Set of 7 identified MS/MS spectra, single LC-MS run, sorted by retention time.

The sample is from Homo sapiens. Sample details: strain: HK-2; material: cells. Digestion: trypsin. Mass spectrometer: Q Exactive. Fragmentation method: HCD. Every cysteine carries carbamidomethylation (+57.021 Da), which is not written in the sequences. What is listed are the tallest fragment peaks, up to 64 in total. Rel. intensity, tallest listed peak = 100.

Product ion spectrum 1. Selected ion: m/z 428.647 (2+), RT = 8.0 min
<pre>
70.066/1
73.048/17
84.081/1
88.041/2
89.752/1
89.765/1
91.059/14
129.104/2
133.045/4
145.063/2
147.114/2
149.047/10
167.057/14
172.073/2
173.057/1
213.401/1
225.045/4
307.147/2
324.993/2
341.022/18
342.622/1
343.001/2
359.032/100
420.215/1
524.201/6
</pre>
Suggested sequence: DGCGCCK
Confidence: 90%
Annotation:
<pre>
70.066/1 ?
73.048/17 ?
84.081/1 immonium K-NH3
88.041/2 a1
89.752/1 ?
89.765/1 ?
91.059/14 ?
129.104/2 y1-H2O
133.045/4 immonium C(cam)
145.063/2 a2
147.114/2 y1
149.047/10 ?
167.057/14 ?
172.073/2 ?
173.057/1 b2
213.401/1 ?
225.045/4 ?
307.147/2 y2
324.993/2 ?
341.022/18 ?
342.622/1 y5++
343.001/2 ?
359.032/100 ?
420.215/1 ?
524.201/6 y4
</pre>

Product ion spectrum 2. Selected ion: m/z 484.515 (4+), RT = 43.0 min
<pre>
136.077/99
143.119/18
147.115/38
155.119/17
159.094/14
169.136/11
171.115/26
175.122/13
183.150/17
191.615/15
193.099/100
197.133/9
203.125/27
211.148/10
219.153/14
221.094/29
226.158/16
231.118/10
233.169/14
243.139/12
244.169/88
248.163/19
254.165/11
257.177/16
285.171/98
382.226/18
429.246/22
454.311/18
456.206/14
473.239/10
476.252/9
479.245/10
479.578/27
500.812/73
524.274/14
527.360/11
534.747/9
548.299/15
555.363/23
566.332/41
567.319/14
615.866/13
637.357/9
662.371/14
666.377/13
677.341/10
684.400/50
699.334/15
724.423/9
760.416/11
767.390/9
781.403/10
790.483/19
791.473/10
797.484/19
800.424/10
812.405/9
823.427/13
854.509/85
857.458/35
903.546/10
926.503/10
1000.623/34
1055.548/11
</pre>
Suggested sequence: RGAPPSSNIEDFHGLLPK
Confidence: 90%
Annotation:
<pre>
136.077/99 ?
143.119/18 ?
147.115/38 y1
155.119/17 ?
159.094/14 ?
169.136/11 ?
171.115/26 ?
175.122/13 ?
183.150/17 ?
191.615/15 b4++
193.099/100 ?
197.133/9 ?
203.125/27 ?
211.148/10 ?
219.153/14 ?
221.094/29 ?
226.158/16 y2-H2O
231.118/10 ?
233.169/14 ?
243.139/12 ?
244.169/88 y2
248.163/19 ?
254.165/11 ?
257.177/16 a3
285.171/98 b3
382.226/18 b4
429.246/22 ?
454.311/18 ?
456.206/14 ?
473.239/10 ?
476.252/9 ?
479.245/10 ?
479.578/27 ?
500.812/73 ?
524.274/14 ?
527.360/11 y5
534.747/9 ?
548.299/15 b6-H2O
555.363/23 ?
566.332/41 ?
567.319/14 ?
615.866/13 ?
637.357/9 ?
662.371/14 ?
666.377/13 ?
677.341/10 ?
684.400/50 ?
699.334/15 ?
724.423/9 ?
760.416/11 ?
767.390/9 b8
781.403/10 ?
790.483/19 ?
791.473/10 ?
797.484/19 ?
800.424/10 ?
812.405/9 ?
823.427/13 ?
854.509/85 ?
857.458/35 ?
903.546/10 ?
926.503/10 y8
1000.623/34 ?
1055.548/11 y9
</pre>

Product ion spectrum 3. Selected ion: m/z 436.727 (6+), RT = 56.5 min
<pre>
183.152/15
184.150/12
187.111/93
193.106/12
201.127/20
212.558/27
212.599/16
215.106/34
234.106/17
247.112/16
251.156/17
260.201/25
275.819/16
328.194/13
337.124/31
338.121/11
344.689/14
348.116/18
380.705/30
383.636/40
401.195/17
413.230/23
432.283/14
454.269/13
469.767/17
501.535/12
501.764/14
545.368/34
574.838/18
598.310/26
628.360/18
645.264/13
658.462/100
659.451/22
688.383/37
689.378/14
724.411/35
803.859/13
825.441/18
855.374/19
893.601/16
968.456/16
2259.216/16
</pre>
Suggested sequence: WSTHTPLDEERDPLLHSFGHLK
Confidence: 90%
Annotation:
<pre>
183.152/15 ?
184.150/12 ?
187.111/93 ?
193.106/12 ?
201.127/20 ?
212.558/27 ?
212.599/16 ?
215.106/34 ?
234.106/17 ?
247.112/16 ?
251.156/17 ?
260.201/25 y2
275.819/16 y7+++
328.194/13 ?
337.124/31 ?
338.121/11 ?
344.689/14 y6++
348.116/18 ?
380.705/30 ?
383.636/40 ?
401.195/17 ?
413.230/23 y7++
432.283/14 ?
454.269/13 ?
469.767/17 y8++
501.535/12 ?
501.764/14 ?
545.368/34 ?
574.838/18 y10++
598.310/26 y15+++
628.360/18 ?
645.264/13 ?
658.462/100 ?
659.451/22 ?
688.383/37 y6
689.378/14 ?
724.411/35 ?
803.859/13 ?
825.441/18 y7
855.374/19 ?
893.601/16 ?
968.456/16 ?
2259.216/16 ?
</pre>

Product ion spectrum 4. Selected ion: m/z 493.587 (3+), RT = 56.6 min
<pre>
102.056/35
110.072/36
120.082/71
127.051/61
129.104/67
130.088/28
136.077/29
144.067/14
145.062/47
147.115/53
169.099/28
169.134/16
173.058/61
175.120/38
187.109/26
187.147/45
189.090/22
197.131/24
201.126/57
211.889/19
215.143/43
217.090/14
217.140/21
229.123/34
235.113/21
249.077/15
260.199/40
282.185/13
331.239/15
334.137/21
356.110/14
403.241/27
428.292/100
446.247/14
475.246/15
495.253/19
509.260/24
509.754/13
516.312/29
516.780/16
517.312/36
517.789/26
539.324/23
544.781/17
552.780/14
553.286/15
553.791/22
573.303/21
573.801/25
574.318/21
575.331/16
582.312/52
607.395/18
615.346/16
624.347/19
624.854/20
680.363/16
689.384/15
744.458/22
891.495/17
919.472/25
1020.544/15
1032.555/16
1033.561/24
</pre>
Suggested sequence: TCAGGLRCLLSDR
Confidence: 90%
Annotation:
<pre>
102.056/35 ?
110.072/36 ?
120.082/71 ?
127.051/61 ?
129.104/67 ?
130.088/28 ?
136.077/29 ?
144.067/14 ?
145.062/47 ?
147.115/53 ?
169.099/28 ?
169.134/16 ?
173.058/61 ?
175.120/38 y1
187.109/26 ?
187.147/45 ?
189.090/22 y3++
197.131/24 ?
201.126/57 ?
211.889/19 ?
215.143/43 ?
217.090/14 ?
217.140/21 ?
229.123/34 ?
235.113/21 ?
249.077/15 ?
260.199/40 ?
282.185/13 ?
331.239/15 ?
334.137/21 ?
356.110/14 ?
403.241/27 ?
428.292/100 ?
446.247/14 ?
475.246/15 ?
495.253/19 ?
509.260/24 ?
509.754/13 ?
516.312/29 ?
516.780/16 y8++
517.312/36 ?
517.789/26 ?
539.324/23 ?
544.781/17 ?
552.780/14 ?
553.286/15 ?
553.791/22 ?
573.303/21 ?
573.801/25 y10++
574.318/21 ?
575.331/16 ?
582.312/52 ?
607.395/18 ?
615.346/16 ?
624.347/19 ?
624.854/20 ?
680.363/16 ?
689.384/15 ?
744.458/22 ?
891.495/17 ?
919.472/25 y7
1020.544/15 ?
1032.555/16 y8
1033.561/24 ?
</pre>

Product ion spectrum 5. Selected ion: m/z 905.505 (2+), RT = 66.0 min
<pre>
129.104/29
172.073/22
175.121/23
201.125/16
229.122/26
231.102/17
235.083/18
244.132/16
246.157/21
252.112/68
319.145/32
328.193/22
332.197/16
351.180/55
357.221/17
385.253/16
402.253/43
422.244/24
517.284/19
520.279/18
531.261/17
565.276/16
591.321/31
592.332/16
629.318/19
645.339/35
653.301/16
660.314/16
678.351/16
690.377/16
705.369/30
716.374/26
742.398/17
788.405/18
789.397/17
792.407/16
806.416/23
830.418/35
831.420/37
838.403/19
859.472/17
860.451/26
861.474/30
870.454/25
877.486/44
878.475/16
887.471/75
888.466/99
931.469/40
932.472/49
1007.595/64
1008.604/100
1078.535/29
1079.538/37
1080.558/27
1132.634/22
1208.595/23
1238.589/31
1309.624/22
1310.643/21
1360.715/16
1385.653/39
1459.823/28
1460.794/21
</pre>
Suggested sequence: NHVVDISESGLITIAGGK
Confidence: 90%
Annotation:
<pre>
129.104/29 y1-H2O
172.073/22 ?
175.121/23 ?
201.125/16 ?
229.122/26 ?
231.102/17 ?
235.083/18 b2-NH3
244.132/16 y3-NH3
246.157/21 ?
252.112/68 b2
319.145/32 ?
328.193/22 ?
332.197/16 y4
351.180/55 b3
357.221/17 ?
385.253/16 ?
402.253/43 ?
422.244/24 ?
517.284/19 ?
520.279/18 ?
531.261/17 ?
565.276/16 b5
591.321/31 ?
592.332/16 ?
629.318/19 ?
645.339/35 ?
653.301/16 ?
660.314/16 ?
678.351/16 b6
690.377/16 ?
705.369/30 ?
716.374/26 ?
742.398/17 ?
788.405/18 ?
789.397/17 ?
792.407/16 ?
806.416/23 ?
830.418/35 ?
831.420/37 ?
838.403/19 ?
859.472/17 ?
860.451/26 ?
861.474/30 ?
870.454/25 ?
877.486/44 ?
878.475/16 ?
887.471/75 ?
888.466/99 ?
931.469/40 ?
932.472/49 ?
1007.595/64 ?
1008.604/100 ?
1078.535/29 ?
1079.538/37 ?
1080.558/27 ?
1132.634/22 y12
1208.595/23 ?
1238.589/31 ?
1309.624/22 ?
1310.643/21 ?
1360.715/16 y14
1385.653/39 ?
1459.823/28 y15
1460.794/21 b14-H2O
</pre>

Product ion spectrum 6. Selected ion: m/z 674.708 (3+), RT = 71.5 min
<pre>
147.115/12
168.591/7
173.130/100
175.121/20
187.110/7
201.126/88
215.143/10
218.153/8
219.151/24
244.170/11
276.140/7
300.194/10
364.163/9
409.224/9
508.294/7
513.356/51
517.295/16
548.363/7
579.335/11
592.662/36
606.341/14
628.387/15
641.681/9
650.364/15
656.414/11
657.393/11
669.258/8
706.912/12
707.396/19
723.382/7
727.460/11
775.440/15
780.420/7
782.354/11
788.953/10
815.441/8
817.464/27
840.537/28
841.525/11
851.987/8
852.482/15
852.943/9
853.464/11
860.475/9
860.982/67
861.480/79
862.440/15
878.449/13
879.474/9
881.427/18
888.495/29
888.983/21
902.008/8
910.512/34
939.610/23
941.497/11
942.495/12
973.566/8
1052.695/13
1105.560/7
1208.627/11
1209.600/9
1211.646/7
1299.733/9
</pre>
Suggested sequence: VFPEHIGEDVLRPAMLAK
Confidence: 90%
Annotation:
<pre>
147.115/12 y1
168.591/7 ?
173.130/100 ?
175.121/20 ?
187.110/7 ?
201.126/88 y2-NH3
215.143/10 ?
218.153/8 y2
219.151/24 a2
244.170/11 ?
276.140/7 ?
300.194/10 ?
364.163/9 ?
409.224/9 ?
508.294/7 ?
513.356/51 ?
517.295/16 ?
548.363/7 ?
579.335/11 ?
592.662/36 y16+++
606.341/14 ?
628.387/15 ?
641.681/9 y17+++
650.364/15 y12++
656.414/11 ?
657.393/11 ?
669.258/8 ?
706.912/12 y13++
707.396/19 ?
723.382/7 b6
727.460/11 ?
775.440/15 y14++
780.420/7 b7
782.354/11 ?
788.953/10 ?
815.441/8 ?
817.464/27 ?
840.537/28 ?
841.525/11 ?
851.987/8 ?
852.482/15 ?
852.943/9 ?
853.464/11 ?
860.475/9 ?
860.982/67 ?
861.480/79 ?
862.440/15 ?
878.449/13 ?
879.474/9 y16-H2O++
881.427/18 ?
888.495/29 y16++
888.983/21 ?
902.008/8 ?
910.512/34 ?
939.610/23 ?
941.497/11 ?
942.495/12 ?
973.566/8 ?
1052.695/13 ?
1105.560/7 b10-H2O
1208.627/11 ?
1209.600/9 ?
1211.646/7 ?
1299.733/9 y12
</pre>

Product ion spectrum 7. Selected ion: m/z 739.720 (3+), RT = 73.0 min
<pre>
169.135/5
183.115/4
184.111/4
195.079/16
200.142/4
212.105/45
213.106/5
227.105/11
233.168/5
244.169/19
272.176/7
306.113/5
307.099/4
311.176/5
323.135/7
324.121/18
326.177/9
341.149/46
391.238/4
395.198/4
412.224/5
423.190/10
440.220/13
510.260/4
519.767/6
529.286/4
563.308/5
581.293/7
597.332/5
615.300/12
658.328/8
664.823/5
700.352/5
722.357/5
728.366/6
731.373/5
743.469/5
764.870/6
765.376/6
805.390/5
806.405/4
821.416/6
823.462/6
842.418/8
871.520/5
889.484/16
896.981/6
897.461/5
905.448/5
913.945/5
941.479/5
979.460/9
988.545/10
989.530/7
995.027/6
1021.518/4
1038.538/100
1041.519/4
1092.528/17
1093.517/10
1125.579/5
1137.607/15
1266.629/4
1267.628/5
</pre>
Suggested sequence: KGVCDQSFGIHVAELANFPK
Confidence: 90%
Annotation:
<pre>
169.135/5 ?
183.115/4 ?
184.111/4 ?
195.079/16 ?
200.142/4 ?
212.105/45 ?
213.106/5 ?
227.105/11 ?
233.168/5 ?
244.169/19 y2
272.176/7 ?
306.113/5 ?
307.099/4 ?
311.176/5 ?
323.135/7 ?
324.121/18 ?
326.177/9 ?
341.149/46 ?
391.238/4 y3
395.198/4 ?
412.224/5 ?
423.190/10 ?
440.220/13 ?
510.260/4 ?
519.767/6 ?
529.286/4 ?
563.308/5 y10++
581.293/7 ?
597.332/5 ?
615.300/12 b11++
658.328/8 ?
664.823/5 b12++
700.352/5 b13++
722.357/5 ?
728.366/6 ?
731.373/5 ?
743.469/5 ?
764.870/6 b14++
765.376/6 b14++ M+1
805.390/5 ?
806.405/4 ?
821.416/6 b15++
823.462/6 ?
842.418/8 ?
871.520/5 ?
889.484/16 y8
896.981/6 ?
897.461/5 ?
905.448/5 b17-NH3++
913.945/5 b17++
941.479/5 ?
979.460/9 ?
988.545/10 y9
989.530/7 ?
995.027/6 ?
1021.518/4 ?
1038.538/100 ?
1041.519/4 ?
1092.528/17 b10
1093.517/10 ?
1125.579/5 ?
1137.607/15 ?
1266.629/4 ?
1267.628/5 ?
</pre>
Probably mixed in: NPEVPVNFAEFSK, charge 2, m/z 739.38; its peaks: 212.105 -> b2 | 341.149 -> b3 | 440.220 -> b4 | 510.260 -> y4 | 728.366 -> y6 | 941.479 -> y8 | 1038.538 -> y9 | 1137.607 -> y10